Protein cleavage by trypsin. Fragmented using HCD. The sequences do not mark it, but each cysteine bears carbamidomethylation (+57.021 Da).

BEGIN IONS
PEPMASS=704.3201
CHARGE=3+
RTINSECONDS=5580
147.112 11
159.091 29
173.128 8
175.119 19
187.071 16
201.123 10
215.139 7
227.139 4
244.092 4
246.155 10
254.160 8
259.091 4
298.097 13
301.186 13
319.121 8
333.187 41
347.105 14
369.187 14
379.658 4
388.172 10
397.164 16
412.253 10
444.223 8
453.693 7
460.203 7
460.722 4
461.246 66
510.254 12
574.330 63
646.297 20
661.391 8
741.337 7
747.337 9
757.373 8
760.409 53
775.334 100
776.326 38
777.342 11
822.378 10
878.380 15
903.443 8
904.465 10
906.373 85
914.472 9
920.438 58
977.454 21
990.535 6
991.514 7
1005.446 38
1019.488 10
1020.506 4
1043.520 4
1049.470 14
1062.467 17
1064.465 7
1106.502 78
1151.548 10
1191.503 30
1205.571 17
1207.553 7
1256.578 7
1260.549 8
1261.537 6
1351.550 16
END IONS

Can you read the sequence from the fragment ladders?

The 3+ precursor at m/z 704.3201 corresponds to a neutral mass of 2109.938 Da.

Beginning at water plus a proton (19.018), read the y ions from the C-terminus:
y1 175.119: +156.101 = R
y2 246.155: +71.036 = A
y3 333.187: +87.032 = S
y4 461.246: +128.059 = Q
y5 574.330: +113.084 = L/I
y6 760.409: +186.079 = W
y7 920.438: +160.029 = C(+57.02)
y8 1049.470: +129.032 = E
y9 1106.502: +57.032 = G
y10 1205.571: +99.069 = V
Difference between MH+ and the last y ion: 905.37 = an open gap

Beginning at a proton (1.007), read the b ions from the N-terminus:
b2 254.160: +253.153 = a gap consistent with P + R
b3 369.187: +115.027 = D
b5 646.297: +277.110 = a gap consistent with N + Y
b6 775.334: +129.037 = E
b7 906.373: +131.039 = M
b8 1005.446: +99.073 = V
b9 1062.467: +57.021 = G
b10 1191.503: +129.036 = E
b11 1351.550: +160.047 = C(+57.02)

That gives {253.153}D{277.110}EMVGECWLQSAR; these steps do not settle the rest. Read L as L or I.

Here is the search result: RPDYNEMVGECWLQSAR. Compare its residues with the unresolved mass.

Gap 253.153 -> RP (253.154)
Gap 277.110 -> YN (277.106)
Peptide mass: 2109.936 Da (calculated).

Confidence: confident, 99%
Peak assignments: 159.09 Imm-W, 175.12 y_1+, 187.07 GE internal, 244.09 NE internal, 246.16 y_2+, 254.16 b_2+, 333.19 y_3+, 369.19 b_3+, 379.66 b_6-NH3++, 388.17 b_6++, 444.22 y_4-NH3+, 453.69 b_7++, 460.20 CWL internal, 460.72 y_7++, 461.25 y_4+, 574.33 y_5+, 646.30 b_5+, 747.34 a_6+, 760.41 y_6+, 775.33 b_6+, 878.38 a_7+, 906.37 b_7+, 920.44 y_7+, 977.45 a_8+, 1005.45 b_8+, 1049.47 y_8+, 1062.47 b_9+, 1106.50 y_9+, 1191.50 b_10+, 1205.57 y_10+, 1351.55 b_11+